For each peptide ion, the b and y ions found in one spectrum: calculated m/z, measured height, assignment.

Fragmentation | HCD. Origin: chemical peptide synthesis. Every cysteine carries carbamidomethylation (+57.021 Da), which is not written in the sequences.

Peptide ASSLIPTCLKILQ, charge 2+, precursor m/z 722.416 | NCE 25
	[147.076, 8] "y1"
	[159.076, 1] "b2"
	[246.108, 3] "b3"
	[260.160, 6] "y2"
	[359.193, 38] "b4"
	[373.245, 1] "y3"
	[472.277, 22] "b5"
	[486.781, 14] "y8²⁺"
	[501.340, 3] "y4"
	[536.297, 1] "b10²⁺"
	[543.323, 3] "y9²⁺"
	[592.839, 2] "b11²⁺"
	[614.424, 2] "y5"
	[670.377, 1] "b7"
	[774.454, 2] "y6"
	[830.408, 1] "b8"
	[875.502, 2] "y7"
	[943.492, 1] "b9"
	[972.555, 100] "y8"
	[1085.639, 6] "y9"
	[1184.671, 5] "b11"
	[1198.723, 1] "y10"
	[1297.755, 4] "b12"

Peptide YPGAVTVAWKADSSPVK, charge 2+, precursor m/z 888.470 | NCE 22
	[147.113, 22] "y1"
	[343.234, 34] "y3"
	[389.182, 27] "b4"
	[488.250, 44] "b5"
	[517.298, 91] "y5"
	[632.325, 28] "y6"
	[688.366, 44] "b7"
	[758.412, 43] "y15²⁺"
	[806.938, 100] "y16²⁺"
	[815.417, 38] "b16²⁺"
	[831.457, 31] "y8"
	[1017.536, 35] "y9"
	[1088.573, 76] "y10"
	[1187.642, 37] "y11"
	[1259.642, 43] "b12"
	[1288.690, 46] "y12"

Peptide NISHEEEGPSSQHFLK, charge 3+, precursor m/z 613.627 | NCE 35
	[147.113, 100] "y1"
	[204.136, 11] "y3²⁺"
	[228.134, 45] "b2"
	[260.197, 43] "y2"
	[315.166, 17] "b3"
	[380.211, 22] "y6²⁺"
	[407.265, 41] "y3"
	[452.225, 18] "b4"
	[472.253, 72] "y8²⁺"
	[500.764, 32] "y9²⁺"
	[544.324, 39] "y4"
	[565.285, 9] "y10²⁺"
	[581.268, 88] "b5"
	[672.383, 13] "y5"
	[694.328, 24] "y12²⁺"
	[710.310, 49] "b6"
	[759.415, 53] "y6"
	[762.857, 35] "y13²⁺"
	[806.374, 49] "y14²⁺"
	[846.447, 73] "y7"
	[896.374, 66] "b8"
	[943.500, 32] "y8"
	[1000.521, 34] "y9"
	[1129.564, 20] "y10"
	[1258.606, 13] "y11"
	[1387.649, 13] "y12"

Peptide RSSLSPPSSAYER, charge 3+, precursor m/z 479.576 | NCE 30
	[175.119, 8] "y1"
	[266.148, 3] "b5²⁺"
	[304.162, 1] "y2"
	[314.674, 4] "b6²⁺"
	[331.172, 5] "b3"
	[405.193, 14] "y7²⁺"
	[444.257, 16] "b4"
	[453.719, 49] "y8²⁺"
	[467.225, 8] "y3"
	[531.289, 100] "b5"
	[538.262, 9] "y4"
	[625.294, 17] "y5"
	[712.326, 30] "y6"
	[809.379, 67] "y7"
	[812.426, 1] "b8"
	[906.432, 4] "y8"

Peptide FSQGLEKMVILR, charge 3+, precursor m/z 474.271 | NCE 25
	[175.119, 3] "y1"
	[201.147, 1] "y3²⁺"
	[235.108, 12] "b2"
	[250.681, 1] "y4²⁺"
	[288.203, 4] "y2"
	[316.202, 1] "y5²⁺"
	[363.166, 1] "b3"
	[380.249, 3] "y6²⁺"
	[395.708, 1] "b7²⁺"
	[401.287, 16] "y3"
	[420.188, 1] "b4"
	[444.770, 2] "y7²⁺"
	[461.229, 1] "b8²⁺"
	[500.355, 13] "y4"
	[510.763, 1] "b9²⁺"
	[529.823, 32] "y9²⁺"
	[533.272, 1] "b5"
	[593.852, 40] "y10²⁺"
	[631.396, 10] "y5"
	[637.368, 100] "y11²⁺"
	[662.314, 2] "b6"
	[759.491, 3] "y6"
	[790.409, 2] "b7"
	[888.534, 3] "y7"
	[921.450, 3] "b8"
	[1020.518, 1] "b9"
	[1058.639, 2] "y9"

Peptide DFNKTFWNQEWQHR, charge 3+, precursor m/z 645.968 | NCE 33
	[175.119, 42] "y1"
	[263.103, 26] "b2"
	[312.178, 39] "y2"
	[313.662, 9] "y4²⁺"
	[377.146, 7] "b3"
	[378.183, 2] "y5²⁺"
	[440.236, 46] "y3"
	[442.212, 4] "y6²⁺"
	[470.222, 4] "b7²⁺"
	[499.234, 7] "y7²⁺"
	[505.241, 8] "b4"
	[527.243, 7] "b8²⁺"
	[591.272, 7] "b9²⁺"
	[592.273, 13] "y8²⁺"
	[606.288, 13] "b5"
	[626.316, 100] "y4"
	[655.794, 1] "b10²⁺"
	[665.807, 8] "y9²⁺"
	[716.331, 12] "y10²⁺"
	[753.357, 17] "b6"
	[755.358, 63] "y5"
	[780.379, 14] "y11²⁺"
	[812.863, 1] "b12²⁺"
	[837.400, 13] "y12²⁺"
	[883.417, 32] "y6"
	[939.436, 8] "b7"
	[997.460, 29] "y7"
	[1053.479, 4] "b8"
	[1181.537, 2] "b9"
	[1183.539, 9] "y8"
	[1310.580, 1] "b10"
	[1330.608, 5] "y9"
	[1431.655, 3] "y10"

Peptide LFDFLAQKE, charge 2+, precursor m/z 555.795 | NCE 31
	[148.060, 8] "y1"
	[261.160, 60] "b2"
	[276.155, 66] "y2"
	[294.671, 1] "y5²⁺"
	[368.205, 1] "y6²⁺"
	[376.187, 100] "b3"
	[404.214, 27] "y3"
	[475.251, 55] "y4"
	[499.253, 1] "y8²⁺"
	[523.255, 11] "b4"
	[588.335, 32] "y5"
	[636.339, 2] "b5"
	[707.376, 2] "b6"
	[735.404, 31] "y6"
	[835.435, 1] "b7"
	[850.430, 90] "y7"
	[997.499, 30] "y8"

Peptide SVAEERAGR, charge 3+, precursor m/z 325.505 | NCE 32
	[175.119, 30] "y1"
	[187.108, 8] "b2"
	[230.143, 14] "y4²⁺"
	[232.140, 10] "y2"
	[294.664, 45] "y5²⁺"
	[303.178, 24] "y3"
	[359.186, 8] "y6²⁺"
	[394.704, 100] "y7²⁺"
	[444.238, 9] "y8²⁺"

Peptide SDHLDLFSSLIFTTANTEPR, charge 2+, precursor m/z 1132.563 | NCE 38
	[175.119, 21] "y1"
	[272.172, 71] "y2"
	[340.125, 100] "b3"
	[453.209, 24] "b4"
	[502.262, 4] "y4"
	[568.236, 83] "b5"
	[616.305, 4] "y5"
	[681.320, 31] "b6"
	[687.342, 4] "y6"
	[788.390, 6] "y7"
	[828.389, 6] "b7"
	[889.437, 14] "y8"
	[1036.506, 28] "y9"
	[1149.590, 24] "y10"
	[1262.674, 6] "y11"
	[1349.706, 18] "y12"
	[1436.738, 26] "y13"
	[1583.806, 14] "y14"

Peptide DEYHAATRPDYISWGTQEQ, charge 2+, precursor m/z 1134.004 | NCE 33
	[147.076, 80] "y1"
	[245.077, 29] "b2"
	[276.119, 33] "y2"
	[404.178, 26] "y3"
	[408.140, 5] "b3"
	[505.225, 11] "y4"
	[545.199, 100] "b4"
	[562.247, 15] "y5"
	[578.755, 23] "b10²⁺"
	[616.236, 72] "b5"
	[660.286, 24] "b11²⁺"
	[687.273, 38] "b6"
	[716.828, 21] "b12²⁺"
	[748.326, 19] "y6"
	[760.344, 58] "b13²⁺"
	[788.321, 12] "b7"
	[835.358, 18] "y7"
	[853.384, 14] "b14²⁺"
	[881.895, 22] "b15²⁺"
	[930.437, 7] "y16²⁺"
	[932.418, 19] "b16²⁺"
	[944.422, 49] "b8"
	[996.448, 9] "b17²⁺"
	[1060.969, 17] "b18²⁺"
	[1156.502, 57] "b10"
	[1319.565, 23] "b11"
	[1432.649, 22] "b12"
	[1519.681, 11] "b13"

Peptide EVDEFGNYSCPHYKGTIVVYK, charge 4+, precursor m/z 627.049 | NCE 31
	[147.113, 35] "y1"
	[229.118, 13] "b2"
	[310.176, 36] "y2"
	[344.145, 6] "b3"
	[409.245, 16] "y3"
	[435.584, 5] "y11³⁺"
	[454.284, 6] "y8²⁺"
	[508.313, 9] "y4"
	[517.938, 9] "y13³⁺"
	[572.292, 25] "y14³⁺"
	[604.345, 27] "y10²⁺"
	[610.307, 5] "y15³⁺"
	[629.314, 6] "y16³⁺"
	[652.872, 73] "y11²⁺"
	[678.336, 14] "y17³⁺"
	[732.887, 39] "y12²⁺"
	[776.403, 100] "y13²⁺"
	[779.466, 14] "y7"
	[857.935, 38] "y14²⁺"
	[914.956, 14] "y15²⁺"
	[943.467, 43] "y16²⁺"